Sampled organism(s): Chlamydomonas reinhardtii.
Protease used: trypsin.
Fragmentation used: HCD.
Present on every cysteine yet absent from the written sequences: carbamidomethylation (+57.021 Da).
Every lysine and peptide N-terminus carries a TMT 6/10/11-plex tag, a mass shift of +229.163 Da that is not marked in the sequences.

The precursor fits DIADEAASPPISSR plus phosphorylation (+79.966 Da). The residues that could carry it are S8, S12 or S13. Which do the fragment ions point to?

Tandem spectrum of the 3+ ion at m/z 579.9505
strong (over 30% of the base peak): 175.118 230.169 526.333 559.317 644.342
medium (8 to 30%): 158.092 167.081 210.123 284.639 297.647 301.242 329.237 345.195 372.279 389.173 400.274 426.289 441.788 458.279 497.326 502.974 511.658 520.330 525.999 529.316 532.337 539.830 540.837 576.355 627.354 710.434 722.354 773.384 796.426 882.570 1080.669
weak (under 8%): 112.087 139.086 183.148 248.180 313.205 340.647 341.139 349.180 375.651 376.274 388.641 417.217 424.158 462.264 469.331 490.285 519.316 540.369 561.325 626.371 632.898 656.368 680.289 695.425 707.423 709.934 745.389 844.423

Fits S8, not S12: y4 at 462.264, y5 at 559.317 and y6 at 656.368. S8 fits y4 at 462.264, y5 at 559.317 and y6 at 656.368; the alternative, S13, fails to. Localized to S8: DIADEAAS[Phospho]PPISSR.

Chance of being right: 90%
Annotated peaks:
112.087 Imm-R-NH3
158.092 y1-NH3
175.118 y1
230.169 intact tag
345.195 b1
349.180 y3
458.279 b2
462.264 y4
529.316 b3
559.317 y5
644.342 b4
656.368 y6
745.389 a5
773.384 b5
796.426 y8-H3PO4
844.423 b6